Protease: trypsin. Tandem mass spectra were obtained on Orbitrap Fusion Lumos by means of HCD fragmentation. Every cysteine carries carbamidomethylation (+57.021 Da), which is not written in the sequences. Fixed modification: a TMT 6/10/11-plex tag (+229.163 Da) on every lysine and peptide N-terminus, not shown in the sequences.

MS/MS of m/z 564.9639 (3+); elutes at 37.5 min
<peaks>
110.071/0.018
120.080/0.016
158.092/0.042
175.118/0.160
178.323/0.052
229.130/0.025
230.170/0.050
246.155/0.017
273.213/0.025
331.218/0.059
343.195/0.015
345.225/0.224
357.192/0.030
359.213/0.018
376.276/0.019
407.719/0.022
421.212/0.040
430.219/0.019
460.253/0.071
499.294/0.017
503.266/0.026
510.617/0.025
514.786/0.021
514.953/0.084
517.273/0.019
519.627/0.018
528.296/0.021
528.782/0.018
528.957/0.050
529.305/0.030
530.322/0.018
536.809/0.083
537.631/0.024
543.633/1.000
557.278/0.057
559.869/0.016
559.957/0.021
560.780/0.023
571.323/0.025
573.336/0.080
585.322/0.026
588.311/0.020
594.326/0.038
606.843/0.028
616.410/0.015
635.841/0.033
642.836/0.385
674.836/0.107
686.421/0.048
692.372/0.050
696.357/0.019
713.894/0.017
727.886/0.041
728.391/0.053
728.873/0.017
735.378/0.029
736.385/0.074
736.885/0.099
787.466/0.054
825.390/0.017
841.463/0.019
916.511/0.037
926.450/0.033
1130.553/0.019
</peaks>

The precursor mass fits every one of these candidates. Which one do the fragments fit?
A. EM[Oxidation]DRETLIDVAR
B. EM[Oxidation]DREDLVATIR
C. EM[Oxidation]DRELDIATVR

EM[Oxidation]DRETLIDVAR (A). Match counts for b and y ions: 13 for A, 6 for B and 6 for C.

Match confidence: 99%
Marked peaks:
175.12: y1
246.16: y2
345.23: y3
460.25: y4
573.34: y5
686.42: y6
787.47: y7
916.51: y8
536.81: y9^2
594.33: y10^2
359.21: b1
560.78: b7^2
674.84: b9^2
158.09: y1-NH3
229.13: y2-NH3
528.30: y9-NH3^2
585.32: y10-H2O^2
557.28: b3-CH4SO
331.22: a1
543.63: p-CH4SO^3
230.17: tag ion